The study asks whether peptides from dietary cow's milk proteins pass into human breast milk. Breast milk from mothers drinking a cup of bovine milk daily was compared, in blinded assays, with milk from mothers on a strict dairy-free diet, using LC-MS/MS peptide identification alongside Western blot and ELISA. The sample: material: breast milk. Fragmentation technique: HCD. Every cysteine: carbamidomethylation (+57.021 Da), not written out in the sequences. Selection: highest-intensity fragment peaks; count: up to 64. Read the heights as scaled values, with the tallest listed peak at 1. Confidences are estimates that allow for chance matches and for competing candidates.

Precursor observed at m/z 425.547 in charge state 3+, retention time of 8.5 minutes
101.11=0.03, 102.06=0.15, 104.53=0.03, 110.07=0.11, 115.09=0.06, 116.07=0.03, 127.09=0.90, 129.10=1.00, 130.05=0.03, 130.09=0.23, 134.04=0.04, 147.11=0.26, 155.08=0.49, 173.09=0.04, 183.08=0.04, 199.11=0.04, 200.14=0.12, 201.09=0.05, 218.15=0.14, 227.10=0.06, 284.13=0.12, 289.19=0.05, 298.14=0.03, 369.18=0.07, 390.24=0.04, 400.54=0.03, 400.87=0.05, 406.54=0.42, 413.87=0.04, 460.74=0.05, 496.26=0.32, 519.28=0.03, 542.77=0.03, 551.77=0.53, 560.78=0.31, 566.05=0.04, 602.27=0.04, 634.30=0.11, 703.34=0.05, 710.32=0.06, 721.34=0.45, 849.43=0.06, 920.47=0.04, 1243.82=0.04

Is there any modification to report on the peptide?
Nope.

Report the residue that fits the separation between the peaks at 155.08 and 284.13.
A residue mass of 129.04, that of glutamate (E), matches the observed gap of 129.05.

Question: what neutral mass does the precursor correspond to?
Neutral mass = 3 × (m/z − 1.00728) = 1273.619 Da.

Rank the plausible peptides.
  GPEAAKSDETAAK	99%

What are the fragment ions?
129.10 y(1)-H2O
127.09 a(2)
551.77 y(11)-H2O^2
155.08 b(2)
721.34 y(7)
406.54 y(12)^3
496.26 y(10)^2
560.78 y(11)^2
147.11 y(1)
130.09 y(1)-NH3
102.06 E immonium
218.15 y(2)
284.13 b(3)
200.14 y(2)-H2O
634.30 y(6)
369.18 PEAA internal
849.43 y(8)
227.10 PE internal
289.19 y(3)
201.09 EA internal
460.74 y(9)^2
173.09 TA internal
920.47 y(9)
183.08 EA-H2O internal
199.11 PE-CO internal
390.24 y(4)
298.14 PEA internal
519.28 y(5)
101.11 K immonium